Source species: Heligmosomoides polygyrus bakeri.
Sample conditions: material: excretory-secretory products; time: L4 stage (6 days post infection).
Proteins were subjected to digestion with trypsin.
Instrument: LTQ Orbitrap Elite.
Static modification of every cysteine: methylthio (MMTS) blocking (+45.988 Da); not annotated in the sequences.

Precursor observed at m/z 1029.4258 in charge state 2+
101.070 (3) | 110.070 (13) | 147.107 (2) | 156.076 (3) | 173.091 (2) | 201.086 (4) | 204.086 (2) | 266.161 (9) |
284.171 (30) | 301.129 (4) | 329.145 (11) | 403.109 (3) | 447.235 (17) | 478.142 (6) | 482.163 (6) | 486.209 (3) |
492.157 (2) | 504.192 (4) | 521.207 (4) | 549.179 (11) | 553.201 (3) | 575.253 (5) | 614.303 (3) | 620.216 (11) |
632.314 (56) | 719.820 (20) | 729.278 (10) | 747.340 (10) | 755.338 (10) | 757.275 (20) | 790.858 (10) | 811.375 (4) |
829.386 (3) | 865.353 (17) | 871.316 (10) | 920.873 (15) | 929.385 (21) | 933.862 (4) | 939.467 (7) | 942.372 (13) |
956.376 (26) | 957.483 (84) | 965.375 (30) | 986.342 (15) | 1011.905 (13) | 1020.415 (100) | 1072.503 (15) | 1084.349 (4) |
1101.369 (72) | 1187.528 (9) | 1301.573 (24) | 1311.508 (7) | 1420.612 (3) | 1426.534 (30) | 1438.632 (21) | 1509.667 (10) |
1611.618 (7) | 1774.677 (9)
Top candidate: AEQCAAHNDDPLDGQYHK (secure)
Modified residues: only the fixed ones
Monoisotopic mass: 2056.8367 Da
Share of listed intensity explained: 89%
Bonds covered: 14 of 17
Order not shown by the fragments: A1-E2, P11-L12, G14-Q15
Fragment annotation: 101.07 [Imm-Q], 110.07 [Imm-H], 173.09 [a2], 201.09 [b2], 266.16 [y2-H2O], 284.17 [y2], 301.13 [int YH], 329.15 [b3], 447.24 [y3], 478.14 [b4], 482.16 [int HNDD], 486.21 [int GQYH], 549.18 [b5], 620.22 [b6], 632.31 [y5], 719.82 [y12++], 729.28 [a7], 747.34 [y6], 755.34 [y13++], 757.28 [b7], 790.86 [y14++], 865.35 [y15++], 871.32 [b8], 920.87 [y16-NH3++], 929.39 [y16++], 939.47 [y8-H2O], 956.38 [b17++], 957.48 [y8], 986.34 [b9], 1020.42 [precursor-H2O++], 1072.50 [y9], 1084.35 [b10-NH3], 1101.37 [b10], 1187.53 [y10], 1301.57 [y11], 1311.51 [b12], 1420.61 [y12-H2O], 1426.53 [b13], 1438.63 [y12], 1509.67 [y13], 1611.62 [b15], 1774.68 [b16]